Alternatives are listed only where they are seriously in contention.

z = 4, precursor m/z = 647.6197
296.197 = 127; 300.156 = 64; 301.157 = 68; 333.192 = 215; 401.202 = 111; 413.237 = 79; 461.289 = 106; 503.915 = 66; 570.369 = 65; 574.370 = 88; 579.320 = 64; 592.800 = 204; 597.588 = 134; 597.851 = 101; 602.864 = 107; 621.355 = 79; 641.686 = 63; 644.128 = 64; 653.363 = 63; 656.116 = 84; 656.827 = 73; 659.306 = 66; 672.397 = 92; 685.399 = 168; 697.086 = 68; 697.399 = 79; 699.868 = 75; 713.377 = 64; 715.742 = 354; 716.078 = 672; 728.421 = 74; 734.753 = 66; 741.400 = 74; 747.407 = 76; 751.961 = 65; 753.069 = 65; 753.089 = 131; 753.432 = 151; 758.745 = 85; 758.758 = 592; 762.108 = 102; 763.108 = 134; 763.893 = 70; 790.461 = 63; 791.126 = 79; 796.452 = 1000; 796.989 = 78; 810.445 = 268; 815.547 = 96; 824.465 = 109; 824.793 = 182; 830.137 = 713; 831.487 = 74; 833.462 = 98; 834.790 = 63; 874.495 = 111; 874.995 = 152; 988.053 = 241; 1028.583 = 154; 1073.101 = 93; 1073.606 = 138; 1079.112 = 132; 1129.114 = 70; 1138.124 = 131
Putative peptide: VTLEGINLKFMHNQFLKLKKW
ID confidence: 0.99
PTMs: none; Molecular formula: C123H195N31O28S; Calculated mass: 2586.4509 Da; Error: -0.4 ppm; Cleavages seen: 12 of 20; Protein: MAP kinase-activating death domain protein (Madd, Q80U28); Residues whose order the peaks leave open: G5-I6, N7-L8, F10-H12, N13-F15, L16-K17, K20-W21
Peak identities: [(333.192, "y2"), (461.289, "y3"), (574.370, "y4"), (815.547, "y6"), (602.864, "y9²⁺"), (810.445, "y12²⁺"), (874.495, "y13²⁺"), (988.053, "y15²⁺"), (1073.101, "y17²⁺"), (715.742, "y17³⁺"), (758.758, "y18³⁺"), (796.452, "y19³⁺"), (597.588, "y19⁴⁺"), (830.137, "y20³⁺"), (1129.114, "y18-NH3²⁺"), (296.197, "b3-H2O"), (300.156, "internal LEG"), (401.202, "internal TLEG"), (413.237, "internal LEGI"), (716.078, "y17³⁺ 13C"), (874.995, "y13²⁺ 13C"), (1073.606, "y17²⁺ 13C")]

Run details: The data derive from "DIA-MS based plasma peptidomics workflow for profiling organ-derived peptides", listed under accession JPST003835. The material is from Mus musculus. Recorded for this sample: material: cerebellum; extract: endogenous peptide extract. Peptides analyzed as is, no protease digest. MS used: timsTOF HT.